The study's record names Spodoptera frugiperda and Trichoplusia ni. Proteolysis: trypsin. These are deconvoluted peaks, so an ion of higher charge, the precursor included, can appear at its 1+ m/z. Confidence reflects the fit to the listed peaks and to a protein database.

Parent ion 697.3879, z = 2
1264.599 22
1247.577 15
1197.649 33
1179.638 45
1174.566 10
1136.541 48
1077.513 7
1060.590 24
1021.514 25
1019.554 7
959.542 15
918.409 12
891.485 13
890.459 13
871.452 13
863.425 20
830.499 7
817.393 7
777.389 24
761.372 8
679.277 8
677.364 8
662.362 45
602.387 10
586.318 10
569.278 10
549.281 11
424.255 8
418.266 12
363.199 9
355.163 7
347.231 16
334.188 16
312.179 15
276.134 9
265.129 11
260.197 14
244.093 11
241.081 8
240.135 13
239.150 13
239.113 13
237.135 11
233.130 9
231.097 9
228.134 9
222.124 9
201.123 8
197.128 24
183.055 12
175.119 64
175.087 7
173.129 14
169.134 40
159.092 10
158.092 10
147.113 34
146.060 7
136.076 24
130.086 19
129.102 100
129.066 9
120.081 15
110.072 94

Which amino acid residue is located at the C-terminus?
K, that is, lysine.

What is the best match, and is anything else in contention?
PVHTELDALASLK
Reliability: confident

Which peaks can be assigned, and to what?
[(110.072, "imm(H)"), (129.102, "y1-H2O"), (130.086, "y1-NH3"), (147.113, "y1"), (169.134, "a2"), (197.128, "b2"), (260.197, "y2"), (334.188, "b3"), (347.231, "y3"), (418.266, "y4"), (602.387, "y6"), (677.364, "b6"), (830.499, "y8"), (863.425, "b8"), (959.542, "y9"), (1060.590, "y10"), (1179.638, "y11-H2O"), (1197.649, "y11")]

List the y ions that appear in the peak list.
y1, y2, y3, y4, y6, y8, y9, y10 and y11.

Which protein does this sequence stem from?
Maternal protein exuperantia (LOC118269149, A0A9R0DWZ9, Spodoptera frugiperda), residues 249 to 261; number of other genes with the same peptide: 1.

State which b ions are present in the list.
b2, b3, b6 and b8.

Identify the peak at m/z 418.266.
The identity of the m/z 418.266 peak is y4: the last 4 residues (ASLK), charge 1+.